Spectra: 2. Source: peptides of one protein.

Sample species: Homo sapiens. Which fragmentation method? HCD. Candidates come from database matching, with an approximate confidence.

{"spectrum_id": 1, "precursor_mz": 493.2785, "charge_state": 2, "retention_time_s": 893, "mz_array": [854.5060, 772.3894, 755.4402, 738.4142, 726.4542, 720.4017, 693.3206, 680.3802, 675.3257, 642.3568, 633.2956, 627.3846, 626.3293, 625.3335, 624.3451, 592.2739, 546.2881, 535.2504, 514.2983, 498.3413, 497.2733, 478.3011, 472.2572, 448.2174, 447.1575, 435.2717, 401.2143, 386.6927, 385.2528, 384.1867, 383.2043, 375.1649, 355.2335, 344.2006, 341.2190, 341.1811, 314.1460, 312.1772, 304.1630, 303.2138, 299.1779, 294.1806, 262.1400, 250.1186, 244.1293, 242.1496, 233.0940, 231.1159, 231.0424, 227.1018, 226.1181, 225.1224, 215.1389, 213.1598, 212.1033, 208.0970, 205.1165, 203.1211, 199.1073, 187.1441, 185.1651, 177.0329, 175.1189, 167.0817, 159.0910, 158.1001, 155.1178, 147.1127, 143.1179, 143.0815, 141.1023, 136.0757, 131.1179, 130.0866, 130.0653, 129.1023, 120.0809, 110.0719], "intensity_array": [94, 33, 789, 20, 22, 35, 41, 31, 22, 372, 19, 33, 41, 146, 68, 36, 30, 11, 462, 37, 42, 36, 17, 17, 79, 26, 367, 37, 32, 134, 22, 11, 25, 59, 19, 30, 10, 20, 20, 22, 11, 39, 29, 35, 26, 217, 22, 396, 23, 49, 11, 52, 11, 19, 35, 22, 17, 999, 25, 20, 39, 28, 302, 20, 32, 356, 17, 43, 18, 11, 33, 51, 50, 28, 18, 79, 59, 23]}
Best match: MVLQLPER
Match probability: 0.99
Peak identities: y(1) 175.1189, y(2) 304.1630, y(3) 401.2143, y(4) 514.2983, y(5) 642.3568, y(6) 755.4402, y(7) 854.5060, b(2) 231.1159, b(3) 344.2006, b(4) 472.2572, y(3)-H2O 383.2043, y(3)-NH3 384.1867, y(4)-NH3 497.2733, y(5)-H2O 624.3451, y(5)-NH3 625.3335, y(6)-NH3 738.4142, a(2) 203.1211, internal-VL-CO 185.1651, internal-PE-CO 199.1073, internal-VL 213.1598, internal-PE 227.1018, internal-LQ 242.1496, internal-VLQ 341.2190, internal-LQL 355.2335

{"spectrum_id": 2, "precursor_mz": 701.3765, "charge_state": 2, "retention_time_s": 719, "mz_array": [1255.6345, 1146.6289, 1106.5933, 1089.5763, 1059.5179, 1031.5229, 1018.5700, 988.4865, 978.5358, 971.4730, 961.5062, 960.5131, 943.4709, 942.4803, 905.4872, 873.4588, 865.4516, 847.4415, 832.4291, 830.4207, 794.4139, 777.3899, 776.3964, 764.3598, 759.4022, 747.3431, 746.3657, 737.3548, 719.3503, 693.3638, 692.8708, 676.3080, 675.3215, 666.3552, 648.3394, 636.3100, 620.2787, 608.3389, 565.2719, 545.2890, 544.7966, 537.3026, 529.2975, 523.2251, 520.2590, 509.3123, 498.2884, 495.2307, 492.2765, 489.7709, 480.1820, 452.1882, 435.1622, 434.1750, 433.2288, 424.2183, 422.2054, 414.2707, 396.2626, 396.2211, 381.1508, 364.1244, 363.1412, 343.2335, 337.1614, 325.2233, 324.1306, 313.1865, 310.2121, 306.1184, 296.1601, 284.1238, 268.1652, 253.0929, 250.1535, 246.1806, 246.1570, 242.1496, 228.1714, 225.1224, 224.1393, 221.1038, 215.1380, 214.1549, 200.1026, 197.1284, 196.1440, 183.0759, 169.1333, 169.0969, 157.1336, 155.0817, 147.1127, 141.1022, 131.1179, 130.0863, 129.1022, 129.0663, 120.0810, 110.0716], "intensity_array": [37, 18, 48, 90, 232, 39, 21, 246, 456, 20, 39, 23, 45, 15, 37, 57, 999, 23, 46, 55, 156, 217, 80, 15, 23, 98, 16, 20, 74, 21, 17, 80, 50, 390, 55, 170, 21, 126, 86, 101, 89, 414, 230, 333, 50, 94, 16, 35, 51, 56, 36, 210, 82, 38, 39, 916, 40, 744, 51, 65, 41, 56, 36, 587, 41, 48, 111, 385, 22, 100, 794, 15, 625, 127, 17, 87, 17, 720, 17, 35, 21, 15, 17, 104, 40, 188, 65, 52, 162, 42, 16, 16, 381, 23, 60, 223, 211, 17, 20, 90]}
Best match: [Gln->pyro-Glu]-QAIQIAQHDAPVK
Match probability: 0.99
Peak identities: y(1) 147.1127, y(2) 246.1806, y(3) 343.2335, y(4) 414.2707, y(5) 529.2975, y(6) 666.3552, y(7) 794.4139, y(8) 865.4516, y(8)(2+) 433.2288, y(9) 978.5358, y(9)(2+) 489.7709, y(10) 1106.5933, b(2) 183.0759, b(3) 296.1601, b(4) 424.2183, b(5) 537.3026, b(6) 608.3389, b(8) 873.4588, b(9) 988.4865, b(10) 1059.5179, b(12) 1255.6345, y(1)-H2O 129.1022, y(1)-NH3 130.0863, y(2)-H2O 228.1714, y(3)-H2O 325.2233, y(4)-H2O 396.2626, y(6)-H2O 648.3394, y(7)-H2O 776.3964, y(7)-NH3 777.3899, y(8)-H2O 847.4415, y(9)-NH3 961.5062, y(10)-NH3 1089.5763, y(10)-H2O(2+) 544.7966, y(10)-NH3(2+) 545.2890, a(2) 155.0817, a(3) 268.1652, a(4) 396.2211, a(10) 1031.5229, internal-AP-CO 141.1022, internal-AP 169.0969, internal-PV-CO 169.1333, internal-PV 197.1284, internal-AQ 200.1026, internal-IQ-CO 214.1549, internal-IQ 242.1496, internal-HD 253.0929, internal-DAP 284.1238, internal-AIQ 313.1865, internal-HDA 324.1306, internal-AQH 337.1614, internal-QHD 381.1508, internal-AQHD 452.1882, Imm-H 110.0716

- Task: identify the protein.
  mRNA export factor RAE1 (RAE1, P78406).

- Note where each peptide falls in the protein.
  QAIQIAQHDAPVK (119-131), MVLQLPER (165-172).

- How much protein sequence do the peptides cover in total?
  The protein has 368 residues and they cover 21 of them (6%).